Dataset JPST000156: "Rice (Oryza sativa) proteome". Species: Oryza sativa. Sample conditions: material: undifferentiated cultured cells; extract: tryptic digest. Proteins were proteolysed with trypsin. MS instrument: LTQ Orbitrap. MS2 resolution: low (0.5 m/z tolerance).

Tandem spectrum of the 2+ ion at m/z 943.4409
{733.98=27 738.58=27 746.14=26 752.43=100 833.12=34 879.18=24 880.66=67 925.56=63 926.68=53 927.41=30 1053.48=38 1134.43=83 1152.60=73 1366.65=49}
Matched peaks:
752.43 → y6
1134.43 → b10
1152.60 → y9
1366.65 → y11
1053.48 → y8
Putative peptide: AYDAVDVVDWPEGFFR
Conf.: probable
Modifications: none
Calculated mass: 1884.8683 Da
Matched intensity: 49%
Bond coverage: 4 of 15
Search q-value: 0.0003
Protein: phosphoribosylamine--glycine ligase (Os08g0191200, A0A0N7KPE2)
Residues: 496-511
Measured neutral mass: 1884.867 Da